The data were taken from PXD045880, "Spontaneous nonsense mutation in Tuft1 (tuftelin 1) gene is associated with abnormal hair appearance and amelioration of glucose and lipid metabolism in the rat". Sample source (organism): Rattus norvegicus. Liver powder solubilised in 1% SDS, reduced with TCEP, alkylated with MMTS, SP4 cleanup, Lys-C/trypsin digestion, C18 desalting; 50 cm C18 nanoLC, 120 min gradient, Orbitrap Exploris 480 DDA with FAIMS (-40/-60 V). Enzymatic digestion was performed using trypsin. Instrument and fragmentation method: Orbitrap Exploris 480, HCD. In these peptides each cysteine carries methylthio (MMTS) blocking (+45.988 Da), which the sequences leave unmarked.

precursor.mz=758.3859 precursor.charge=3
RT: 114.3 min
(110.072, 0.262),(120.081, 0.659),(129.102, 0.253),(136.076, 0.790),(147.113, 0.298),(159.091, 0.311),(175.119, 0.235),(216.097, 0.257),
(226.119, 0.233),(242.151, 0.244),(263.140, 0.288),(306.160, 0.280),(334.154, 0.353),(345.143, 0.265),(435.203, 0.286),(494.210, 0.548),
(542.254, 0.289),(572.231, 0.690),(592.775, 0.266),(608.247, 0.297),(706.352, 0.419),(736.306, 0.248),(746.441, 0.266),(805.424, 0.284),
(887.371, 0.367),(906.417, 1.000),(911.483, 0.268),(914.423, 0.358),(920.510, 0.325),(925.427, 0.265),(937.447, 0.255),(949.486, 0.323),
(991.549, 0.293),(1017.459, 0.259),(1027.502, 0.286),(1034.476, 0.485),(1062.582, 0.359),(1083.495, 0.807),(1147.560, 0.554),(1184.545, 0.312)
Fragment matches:
y8 906.417
y10 1147.560
y4 494.210
y9 1034.476
b10 914.423
y1 147.113
y5 608.247
b11 1027.502
b3 345.143
y9-NH3 1017.459
b2 216.097
y1-H2O 129.102
y6 736.306
Best match: TNELGDAGVGLVLQGLQNPTCK (prob. 99%)
Molecular formula: C95H161N27O33S2
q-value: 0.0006
Species: Rattus norvegicus
Measured neutral mass: 2272.136 Da
Order not fixed by the main ion series: T1-N2, L4-G10, G15-L16, P19-C21